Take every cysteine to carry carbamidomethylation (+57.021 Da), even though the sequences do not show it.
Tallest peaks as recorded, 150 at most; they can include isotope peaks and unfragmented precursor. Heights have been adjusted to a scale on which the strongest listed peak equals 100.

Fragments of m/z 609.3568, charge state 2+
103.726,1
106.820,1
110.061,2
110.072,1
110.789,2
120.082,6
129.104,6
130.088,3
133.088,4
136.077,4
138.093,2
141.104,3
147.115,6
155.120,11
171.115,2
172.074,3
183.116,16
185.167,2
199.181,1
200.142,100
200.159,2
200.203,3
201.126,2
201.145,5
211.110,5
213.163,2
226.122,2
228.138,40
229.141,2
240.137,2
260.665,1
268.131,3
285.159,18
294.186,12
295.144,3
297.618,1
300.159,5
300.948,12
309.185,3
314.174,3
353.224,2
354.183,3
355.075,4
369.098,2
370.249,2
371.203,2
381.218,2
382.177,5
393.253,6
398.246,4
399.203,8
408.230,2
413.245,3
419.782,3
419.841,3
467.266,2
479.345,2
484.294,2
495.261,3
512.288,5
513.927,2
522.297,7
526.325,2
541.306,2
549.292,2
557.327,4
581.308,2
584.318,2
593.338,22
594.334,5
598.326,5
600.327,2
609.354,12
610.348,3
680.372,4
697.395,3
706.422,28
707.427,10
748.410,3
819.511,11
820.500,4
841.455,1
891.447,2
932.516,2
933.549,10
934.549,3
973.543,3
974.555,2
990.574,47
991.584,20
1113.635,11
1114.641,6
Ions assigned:
147.12 y1
294.19 y2
393.25 y3
522.30 y4
593.34 y5
706.42 y6
819.51 y7
933.55 y8
990.57 y9
228.14 b2
285.16 b3
399.20 b4
512.29 b5
129.10 y1-H2O
130.09 y1-NH3
973.54 y9-NH3
211.11 b2-NH3
268.13 b3-NH3
382.18 b4-NH3
495.26 b5-NH3
200.14 a2
484.29 a5
609.35 precursor^2
171.12 internal LG
172.07 internal GN
300.16 internal AEV
314.17 internal IAE
398.25 internal LGNI
413.25 internal IAEV
120.08 immonium F
229.14 b2 isotope
707.43 y6 isotope
934.55 y8 isotope
974.56 y9-NH3 isotope
991.58 y9 isotope
Potential peptides:
1) NLGNIIAEVFK (confident, 99%)
Modifications: none
Calculated monoisotopic mass: 1216.6816 Da
Bond coverage: 9 of 10
Precursor neutral mass: 1216.699 Da

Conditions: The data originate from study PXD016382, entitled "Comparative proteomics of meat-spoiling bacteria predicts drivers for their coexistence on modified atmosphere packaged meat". Experimental condition: material: bacterial cells; medium: meat simulation medium; time: exponential growth phase. Protein digestion was performed with trypsin. Instrument: Q Exactive HF-X (fragmentation by HCD).